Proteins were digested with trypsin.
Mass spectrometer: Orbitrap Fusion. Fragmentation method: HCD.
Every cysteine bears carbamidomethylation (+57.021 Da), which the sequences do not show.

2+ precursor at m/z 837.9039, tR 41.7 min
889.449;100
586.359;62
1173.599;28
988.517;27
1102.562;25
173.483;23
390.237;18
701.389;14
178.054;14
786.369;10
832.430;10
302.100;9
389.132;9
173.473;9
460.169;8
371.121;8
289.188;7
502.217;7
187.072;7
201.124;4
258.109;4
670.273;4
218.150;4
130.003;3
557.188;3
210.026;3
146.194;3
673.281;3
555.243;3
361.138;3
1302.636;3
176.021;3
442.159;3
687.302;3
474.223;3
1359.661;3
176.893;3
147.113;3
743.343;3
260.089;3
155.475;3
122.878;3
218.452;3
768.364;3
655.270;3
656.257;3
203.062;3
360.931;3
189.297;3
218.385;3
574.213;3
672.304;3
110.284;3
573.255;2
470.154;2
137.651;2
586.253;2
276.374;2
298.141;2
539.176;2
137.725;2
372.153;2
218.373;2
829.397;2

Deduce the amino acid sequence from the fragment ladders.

From precursor m/z 837.9039 and charge 2+, the neutral mass comes to 1673.793 Da.

y series, C-terminal end first, starting from the mass of water plus a proton (19.018):
y1 147.113: +128.095 = K
y2 218.150: +71.037 = A
y3 289.188: +71.038 = A
y4 390.237: +101.049 = T
y6 586.359: +196.122 = a mass that would fit P + V
y7 701.389: +115.030 = D
y8 832.430: +131.041 = M
y9 889.449: +57.019 = G
y10 988.517: +99.068 = V
y11 1102.562: +114.045 = N
y12 1173.599: +71.037 = A
y13 1302.636: +129.037 = E
y14 1359.661: +57.025 = G
Step from the final y ion to the whole peptide (MH+): 315.14 = a mass that would fit E + W

b-ion series, N-terminus onward, starting at 1.007 (a proton):
b2 201.124: +200.117 = a mass that would fit L/I + S, or T + V
b 502.217: +301.093 = a mass that would fit D + W
b 573.255: +71.038 = A
b 687.302: +114.047 = N
b 786.369: +99.067 = V

Given the precursor mass, the b ion at 201.124 and the y ion at 1359.661 break bonds that are 115.02 apart: D

Combined: <gap 200.117>DGEANVGMD<gap 196.122>TAAK. These steps give only the mass of each gap.

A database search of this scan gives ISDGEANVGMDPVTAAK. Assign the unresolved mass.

- IS: calculated 200.116, observed 200.117
- PV: calculated 196.121, observed 196.122
Its calculated mass is 1673.793 Da, and the precursor gives 1673.793.

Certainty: near certain
Peak labels: y9 (889.449), y6 (586.359), y12 (1173.599), y10 (988.517), y11 (1102.562), y4 (390.237), y7 (701.389), b8 (786.369), y8 (832.430), internal DGE (302.100), internal SDGE (389.132), y3 (289.188), b5 (502.217), internal GE (187.072), b2 (201.124), internal GEA (258.109), b7-NH3 (670.273), y2 (218.150), b6-H2O (555.243), y13 (1302.636), b7 (687.302), a5 (474.223), y14 (1359.661), y1 (147.113), internal SDG (260.089), b8-H2O (768.364), b6 (573.255), b3-H2O (298.141), internal GEAN (372.153), parent-NH3 2+ (829.397)